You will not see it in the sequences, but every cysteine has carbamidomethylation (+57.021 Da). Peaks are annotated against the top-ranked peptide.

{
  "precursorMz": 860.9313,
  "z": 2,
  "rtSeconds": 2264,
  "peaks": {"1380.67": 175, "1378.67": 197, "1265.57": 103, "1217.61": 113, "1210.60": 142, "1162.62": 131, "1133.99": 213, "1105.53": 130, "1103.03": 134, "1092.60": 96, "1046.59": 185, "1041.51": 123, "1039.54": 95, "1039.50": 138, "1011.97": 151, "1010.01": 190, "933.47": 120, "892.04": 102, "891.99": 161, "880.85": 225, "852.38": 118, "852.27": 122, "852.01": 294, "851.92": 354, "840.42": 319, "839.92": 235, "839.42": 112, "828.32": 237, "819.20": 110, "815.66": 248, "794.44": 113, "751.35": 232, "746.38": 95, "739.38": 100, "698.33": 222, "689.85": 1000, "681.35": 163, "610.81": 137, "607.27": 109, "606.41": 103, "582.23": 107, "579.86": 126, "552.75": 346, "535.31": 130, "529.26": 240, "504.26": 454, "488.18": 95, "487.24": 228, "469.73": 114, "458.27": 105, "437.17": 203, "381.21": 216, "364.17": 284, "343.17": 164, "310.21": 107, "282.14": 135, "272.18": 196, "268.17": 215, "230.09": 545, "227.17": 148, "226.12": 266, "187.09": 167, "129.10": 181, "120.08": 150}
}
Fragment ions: 230.09 [b1] | 343.17 [b2] | 487.24 [y4-NH3] | 504.26 [y4] | 681.35 [int(PQNDLL)] | 689.85 [y12++] | 698.33 [y6] | 746.38 [y13++] | 851.92 [p-H2O++] | 1039.54 [y9] | 1217.61 [b10] | 1378.67 [y12]
ID: [Carbamyl]-WLPQNDLLGHPMTR
Assignment confidence: low, 40%
Other contenders: none
Neutral mass: 1719.848 Da

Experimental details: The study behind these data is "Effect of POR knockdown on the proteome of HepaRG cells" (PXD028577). Sample from Homo sapiens. The sample: strain: HepaRG; material: differentiated HepaRG cells. Proteolysis: trypsin. What were the spectra measured on? 6550 iFunnel Q-TOF LC/MS.